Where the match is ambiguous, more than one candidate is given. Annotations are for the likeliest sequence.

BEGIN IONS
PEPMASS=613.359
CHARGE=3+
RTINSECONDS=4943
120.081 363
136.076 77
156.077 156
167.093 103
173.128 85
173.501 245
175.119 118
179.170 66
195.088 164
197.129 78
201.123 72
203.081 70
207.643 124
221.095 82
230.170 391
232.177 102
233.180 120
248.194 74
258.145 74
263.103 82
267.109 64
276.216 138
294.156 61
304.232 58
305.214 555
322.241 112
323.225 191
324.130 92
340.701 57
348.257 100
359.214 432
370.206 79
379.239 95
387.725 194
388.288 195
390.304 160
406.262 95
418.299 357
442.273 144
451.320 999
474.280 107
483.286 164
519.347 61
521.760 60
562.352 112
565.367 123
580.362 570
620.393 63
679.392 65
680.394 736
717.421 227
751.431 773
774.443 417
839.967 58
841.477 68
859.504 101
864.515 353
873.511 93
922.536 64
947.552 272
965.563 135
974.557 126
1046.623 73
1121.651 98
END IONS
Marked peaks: 451.320 is y1, 580.362 is y2, 717.421 is y3, 359.214 is y3 2+, 774.443 is y4, 387.725 is y4 2+, 873.511 is y5, 974.557 is y6, 418.299 is b1, 565.367 is b2, 680.394 is b3, 751.431 is b4, 864.515 is b5, 965.563 is b6, 1121.651 is b8, 562.352 is y2-H2O, 947.552 is b6-H2O, 1046.623 is b7-H2O, 390.304 is a1, 167.093 is internal-GH-CO, 173.128 is internal-TV-CO, 195.088 is internal-GH, 201.123 is internal-TV, 258.145 is internal-TVG, 263.103 is internal-FD, 267.109 is internal-HE, 294.156 is internal-VGH, 324.130 is internal-GHE, 120.081 is F immonium, 305.214 is cleaved tag
Assignment: [TMTpro]-LFDALTVGHEK[TMTpro]
How sure: confident
PTMs: a TMTpro tag on the N-terminus and a TMTpro tag on K11 | Molecular formula: C72[13C]14H138N16[15N]4O23 | Calculated monoisotopic mass: 1837.0595 Da | Explained intensity: 68% | Backbone bonds with an ion: 10 of 10 | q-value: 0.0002 | Protein match: DENN domain containing 3 (Dennd3, D4A2H4) | Protein's organism: Rattus norvegicus | Observed mass: 1837.055 Da | Order taken from the database: none

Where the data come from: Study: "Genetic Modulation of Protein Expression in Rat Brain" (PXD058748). Sampled organism(s): Rattus norvegicus. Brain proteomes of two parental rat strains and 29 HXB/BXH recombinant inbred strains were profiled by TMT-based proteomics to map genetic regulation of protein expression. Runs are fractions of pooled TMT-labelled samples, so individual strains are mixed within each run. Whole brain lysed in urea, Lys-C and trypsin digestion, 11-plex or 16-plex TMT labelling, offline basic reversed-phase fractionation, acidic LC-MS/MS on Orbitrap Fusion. Sample details: material: whole brain. The proteins underwent trypsin digestion. The spectra come from Orbitrap Fusion, and fragmentation was by HCD.